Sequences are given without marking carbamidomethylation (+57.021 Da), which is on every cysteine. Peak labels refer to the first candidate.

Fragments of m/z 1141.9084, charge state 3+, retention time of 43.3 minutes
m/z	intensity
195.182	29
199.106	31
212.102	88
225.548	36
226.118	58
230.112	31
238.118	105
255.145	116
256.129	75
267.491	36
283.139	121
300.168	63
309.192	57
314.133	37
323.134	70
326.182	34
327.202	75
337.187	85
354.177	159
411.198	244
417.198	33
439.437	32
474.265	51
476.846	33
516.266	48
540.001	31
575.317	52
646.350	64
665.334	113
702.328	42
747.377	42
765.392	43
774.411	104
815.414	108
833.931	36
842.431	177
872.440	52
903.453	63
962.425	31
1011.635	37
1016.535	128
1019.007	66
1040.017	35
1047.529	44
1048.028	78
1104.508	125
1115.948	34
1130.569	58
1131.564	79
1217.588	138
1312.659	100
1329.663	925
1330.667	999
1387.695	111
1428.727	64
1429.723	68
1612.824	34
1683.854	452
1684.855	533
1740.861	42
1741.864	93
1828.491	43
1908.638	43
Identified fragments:
  474.265 y4
  575.317 y5
  646.350 y6
  774.411 y7
  903.453 y8
  1016.535 y9
  1131.564 y10
  1329.663 y12
  665.334 y12++
  1428.727 y13
  765.392 y14++
  1683.854 y16
  842.431 y16++
  1019.007 y20++
  1047.529 y21++
  417.198 b4
  516.266 b5
  1104.508 b10
  1217.588 b11
  1330.667 b12
  1387.695 b13
  1740.861 b17
  1048.028 b21++
  1312.659 b12-H2O
  199.106 int. PT
  212.102 int. GPG
  226.118 int. QP
  230.112 int. ATG
  238.118 int. PGT-H2O
  256.129 int. PGT
  283.139 int. QPG
  314.133 int. PTD
  354.177 int. PGAQ
  1429.723 y13 iso1
  1684.855 y16 iso1
Ranked matches:
* SLSEVKTDEDLIGPGAQPGTVPTDLEQATGLER | very strong
Mods: none; Theoretical neutral mass: 3422.7053 Da; Error: -0.6 ppm; Matched intensity: 77%; Backbone bonds with an ion: 17 of 32; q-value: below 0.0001; Source protein: Cytochrome c oxidase subunit 4, mitochondrial (CTHT_0072400, G0SFW7); Location: 41-73; Protein's organism: Chaetomium thermophilum; Precursor neutral mass: 3422.703 Da; Order taken from the database: S1-E4, K6-D10, P14-Q17, P18-G19, P22-T23, G30-R33

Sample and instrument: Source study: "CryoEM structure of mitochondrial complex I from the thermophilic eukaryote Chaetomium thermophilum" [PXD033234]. Derived from Thermochaetoides thermophila. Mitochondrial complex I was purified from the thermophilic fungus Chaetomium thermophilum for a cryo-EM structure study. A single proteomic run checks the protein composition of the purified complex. The sample: material: purified mitochondrial complex I. The proteins had been digested by trypsin. Acquisition details: instrument Orbitrap Fusion Lumos, fragmentation HCD.